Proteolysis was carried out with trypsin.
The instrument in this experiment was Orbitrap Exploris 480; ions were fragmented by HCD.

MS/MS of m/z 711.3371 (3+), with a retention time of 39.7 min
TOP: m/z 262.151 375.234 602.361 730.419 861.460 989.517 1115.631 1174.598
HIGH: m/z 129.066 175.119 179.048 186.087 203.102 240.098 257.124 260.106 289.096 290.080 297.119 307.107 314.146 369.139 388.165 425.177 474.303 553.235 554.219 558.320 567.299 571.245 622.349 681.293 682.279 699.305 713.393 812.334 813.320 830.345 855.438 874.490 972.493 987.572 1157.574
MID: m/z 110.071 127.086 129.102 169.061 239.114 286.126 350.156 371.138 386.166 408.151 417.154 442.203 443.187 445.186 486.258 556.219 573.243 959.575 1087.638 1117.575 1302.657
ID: QQQ(+0.98)GQQMQGQQMQQVISR, probability 0.98
Modifications: deamidation on Q3 | Elemental formula: C84H142N30O31S2 | Error: -0.2 ppm | Intensity explained: 67% | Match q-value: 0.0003 | Measured neutral mass: 2130.989 Da
Assignments:
- 861.460: y7
- 730.419: y6
- 262.151: y2
- 989.517: y8
- 1174.598: y10
- 375.234: y3
- 602.361: y5
- 699.305: b6
- 474.303: y4
- 240.098: b2-NH3
- 175.119: y1
- 314.146: internal GQQ
- 186.087: internal GQ
- 682.279: b6-NH3
- 260.106: internal QM
- 257.124: b2
- 681.293: b6-H2O
- 1157.574: y10-NH3
- 972.493: y8-NH3
- 830.345: b7
- 553.235: b5-H2O
- 571.245: b5
- 425.177: b4-H2O
- 554.219: b5-NH3
- 812.334: b7-H2O
- 713.393: y6-NH3
- 813.320: b7-NH3
- 369.139: b3-NH3
- 388.165: internal QQM
- 1302.657: y11
- 239.114: b2-H2O
- 1117.575: y9
- 442.203: internal QGQQ
- 486.258: y8-H2O^2
- 443.187: b4
- 445.186: internal GQQM
- 386.166: b3